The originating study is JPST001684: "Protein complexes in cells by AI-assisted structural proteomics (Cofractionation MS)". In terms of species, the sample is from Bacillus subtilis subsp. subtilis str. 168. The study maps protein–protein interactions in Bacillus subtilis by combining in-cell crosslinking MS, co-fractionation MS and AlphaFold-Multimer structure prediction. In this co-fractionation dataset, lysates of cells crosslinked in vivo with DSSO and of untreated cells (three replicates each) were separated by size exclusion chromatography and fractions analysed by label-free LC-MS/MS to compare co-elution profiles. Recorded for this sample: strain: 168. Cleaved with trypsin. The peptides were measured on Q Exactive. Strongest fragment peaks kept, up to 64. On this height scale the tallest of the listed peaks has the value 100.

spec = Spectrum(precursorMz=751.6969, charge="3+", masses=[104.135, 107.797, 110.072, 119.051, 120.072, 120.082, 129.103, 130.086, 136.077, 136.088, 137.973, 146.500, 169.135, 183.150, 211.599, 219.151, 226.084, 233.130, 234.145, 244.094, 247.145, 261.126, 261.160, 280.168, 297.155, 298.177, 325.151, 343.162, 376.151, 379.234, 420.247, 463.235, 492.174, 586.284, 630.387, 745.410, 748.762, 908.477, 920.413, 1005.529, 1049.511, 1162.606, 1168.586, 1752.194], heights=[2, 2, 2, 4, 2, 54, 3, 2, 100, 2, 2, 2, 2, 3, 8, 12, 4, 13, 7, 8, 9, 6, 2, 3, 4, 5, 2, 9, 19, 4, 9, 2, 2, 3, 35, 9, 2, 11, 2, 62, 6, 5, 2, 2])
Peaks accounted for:
ion	m/z
y2 +SK	234.15
y4 +SV	420.25
y6 +PI	630.39
y7 +D	745.41
y8 +Y	908.48
y9 +P	1005.53
y10 +Y	1168.59
b2 +VF	247.15
y1-H2O	129.10
y1-NH3	130.09
b8-H2O	920.41
a2	219.15
int(YP-CO)	233.13
int(YP)	261.13
int(FI)	261.16
int(PIS-H2O)	280.17
int(PIS)	298.18
int(IND)	343.16
int(PYD)	376.15
int(NDFD)	492.17
imm. F	120.08
imm. Y	136.08
Ranking:
1. VFINDFDSFYPYDPISVSK (90%)
Formula: C108H149N21O32; Calculated monoisotopic mass: 2252.0678 Da; Mass error: +0.5 ppm; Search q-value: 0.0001; Species: Bacillus subtilis